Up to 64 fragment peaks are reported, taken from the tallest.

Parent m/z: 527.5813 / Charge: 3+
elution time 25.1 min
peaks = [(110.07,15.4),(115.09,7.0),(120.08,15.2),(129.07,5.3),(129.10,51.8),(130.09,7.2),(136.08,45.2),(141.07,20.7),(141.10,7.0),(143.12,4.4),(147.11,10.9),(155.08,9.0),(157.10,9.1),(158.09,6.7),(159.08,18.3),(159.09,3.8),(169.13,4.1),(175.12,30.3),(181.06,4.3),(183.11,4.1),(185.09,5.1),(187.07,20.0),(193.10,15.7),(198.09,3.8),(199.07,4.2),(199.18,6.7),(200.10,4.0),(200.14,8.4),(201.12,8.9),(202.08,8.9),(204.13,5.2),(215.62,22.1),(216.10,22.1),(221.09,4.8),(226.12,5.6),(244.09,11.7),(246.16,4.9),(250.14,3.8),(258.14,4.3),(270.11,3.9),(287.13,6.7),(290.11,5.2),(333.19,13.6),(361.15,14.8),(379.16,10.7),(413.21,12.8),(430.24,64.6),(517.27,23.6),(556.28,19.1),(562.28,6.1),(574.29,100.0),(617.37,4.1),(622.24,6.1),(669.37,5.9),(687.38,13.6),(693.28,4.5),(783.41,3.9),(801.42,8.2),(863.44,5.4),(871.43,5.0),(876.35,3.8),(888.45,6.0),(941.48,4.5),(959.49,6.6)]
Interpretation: ADGYSQASNLGSPSAR
Assignment confidence: firm, 99%
Modified residues: none; Molecular formula: C64H101N21O26; Error: -0.4 ppm; Source protein: Uncharacterized protein (PHATR_46710, B5Y3J4); Protein positions: 461-476; Precursor neutral mass: 1579.722 Da; Order not fixed by the main ion series: A1-D2, Y4-Q6
Marked peaks: 136.08: imm. Y, 157.10: SP-CO internal, 158.09: y(1)-NH3+, 159.08: a(2)+, 175.12: y(1)+, 185.09: SP internal, 187.07: b(2)+, 193.10: GY-CO internal, 200.10: QA internal, 202.08: SN internal, 215.62: y(4)++, 216.10: a(3)+, 221.09: GY internal, 244.09: b(3)+, 246.16: y(2)+, 250.14: y(5)-H2O++, 258.14: LGS internal, 287.13: SQA internal, 333.19: y(3)+, 361.15: YSQ-H2O internal, 379.16: YSQ internal, 413.21: y(4)-NH3+, 430.24: y(4)+, 517.27: y(5)+, 556.28: y(6)-H2O+, 574.29: y(6)+, 622.24: b(6)+, 669.37: y(7)-H2O+, 687.38: y(7)+, 693.28: b(7)+, 783.41: y(8)-H2O+, 801.42: y(8)+, 871.43: y(9)-NH3+, 876.35: b(9)-H2O+, 888.45: y(9)+, 941.48: y(10)-H2O+, 959.49: y(10)+

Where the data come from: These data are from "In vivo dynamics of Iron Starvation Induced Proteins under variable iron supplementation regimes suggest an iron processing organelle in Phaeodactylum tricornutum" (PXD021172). The sample was sourced from Phaeodactylum tricornutum. The sample: material: cells. The peptides result from digestion with trypsin. The spectra were recorded on Q Exactive Plus.